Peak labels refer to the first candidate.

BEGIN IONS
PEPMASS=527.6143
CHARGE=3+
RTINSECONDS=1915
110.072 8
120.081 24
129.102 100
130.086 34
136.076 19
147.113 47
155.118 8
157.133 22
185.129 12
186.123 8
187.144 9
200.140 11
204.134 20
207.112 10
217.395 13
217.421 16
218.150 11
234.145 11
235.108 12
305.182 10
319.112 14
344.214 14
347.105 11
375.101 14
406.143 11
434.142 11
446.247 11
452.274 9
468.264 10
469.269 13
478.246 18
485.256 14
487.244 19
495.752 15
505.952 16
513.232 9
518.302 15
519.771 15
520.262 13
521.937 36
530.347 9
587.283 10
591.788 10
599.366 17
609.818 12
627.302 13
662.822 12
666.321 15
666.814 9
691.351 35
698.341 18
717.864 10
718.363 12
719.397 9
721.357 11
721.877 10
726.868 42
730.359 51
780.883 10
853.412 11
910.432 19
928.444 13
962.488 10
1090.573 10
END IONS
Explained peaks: 147.113 = y1 +K, 234.145 = y2 +S, 719.397 = y6, 1090.573 = y9 +EEL, 609.818 = y10^2+ +Q, 691.351 = y11^2+ +Y, 726.868 = y12^2+ +A, 200.140 = b2 +KA, 717.864 = b12^2+, 129.102 = y1-H2O, 130.086 = y1-NH3, 718.363 = y12-NH3^2+, 521.937 = prec-NH3^3+, 136.076 = imm Y
Suggested sequence: KAYQEELSRELSK [99%]
Mods: none | Backbone bonds with an ion: 7 of 12 | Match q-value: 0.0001 | Protein's organism: Mus musculus | Neutral mass: 1579.821 Da | Residues whose order the peaks leave open: E5-L7, S8-L11

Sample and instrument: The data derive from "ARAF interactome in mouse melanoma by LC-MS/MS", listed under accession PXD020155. Material from Mus musculus was analysed. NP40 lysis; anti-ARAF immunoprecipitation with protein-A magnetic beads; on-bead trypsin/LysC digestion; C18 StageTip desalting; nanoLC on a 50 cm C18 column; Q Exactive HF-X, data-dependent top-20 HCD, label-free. Experimental condition: strain: NRAS-mutated mouse melanoma cells; material: cultured melanoma cells; medium: HAM F-12 with 10% fetal bovine serum; extract: anti-ARAF immunoprecipitation, on-bead tryptic digest. Cleaved with trypsin. Fragmentation by HCD; spectra measured on Q Exactive HF-X.